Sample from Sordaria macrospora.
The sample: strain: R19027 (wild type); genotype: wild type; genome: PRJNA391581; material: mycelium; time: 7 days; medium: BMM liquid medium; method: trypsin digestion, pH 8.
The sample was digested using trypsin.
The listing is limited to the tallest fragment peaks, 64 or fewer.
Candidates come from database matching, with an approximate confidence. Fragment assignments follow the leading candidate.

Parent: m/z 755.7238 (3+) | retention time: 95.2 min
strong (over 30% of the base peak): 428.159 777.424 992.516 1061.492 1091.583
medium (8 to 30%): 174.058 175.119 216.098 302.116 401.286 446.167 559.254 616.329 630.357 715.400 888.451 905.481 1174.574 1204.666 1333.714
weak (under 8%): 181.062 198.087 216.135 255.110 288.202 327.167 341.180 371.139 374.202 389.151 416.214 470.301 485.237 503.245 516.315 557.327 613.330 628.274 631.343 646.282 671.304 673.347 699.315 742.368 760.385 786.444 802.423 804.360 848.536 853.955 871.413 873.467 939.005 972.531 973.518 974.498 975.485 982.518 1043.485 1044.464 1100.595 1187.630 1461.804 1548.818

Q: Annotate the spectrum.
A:
ion	m/z
y8	992.516
y6	777.424
y9	1091.583
b10	1061.492
b4-H2O	428.159
y5	630.357
y11	1333.714
b2	302.116
b11	1174.574
y7	905.481
y10	1204.666
b1	174.058
y3	401.286
y1	175.119
b4	446.167
int(QS)	216.098
b5	559.254
y7-NH3	888.451
y18++	982.518
y15++	853.955
y8-NH3	975.485
y2	288.202
int(QS-H2O)	198.087
b3-H2O	371.139
y8-H2O	974.498
y17++	939.005
b3	389.151
y4	516.315
b7-H2O	699.315
int(SK)	216.135
y13	1548.818
b10-H2O	1043.485
y12	1461.804
y18-H2O++	973.518
y10-NH3	1187.630
b8	804.360
b10-NH3	1044.464
int(ASKE)	416.214
b6-H2O	628.274
int(SASK)	374.202
b6	646.282
y5-NH3	613.330

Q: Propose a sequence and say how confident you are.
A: (ac)-MQSGISASKELVSQFNDLLR 0.99

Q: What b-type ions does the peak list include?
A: b1, b2, b3, b4, b5, b6, b8, b10 and b11.

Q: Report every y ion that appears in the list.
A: y1, y2, y3, y4, y5, y6, y7, y8, y9, y10, y11, y12, y13, y15, y17 and y18.

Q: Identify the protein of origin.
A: Twinfilin (SMACR_05307, A0A8S8ZSN1), residues 1 to 20.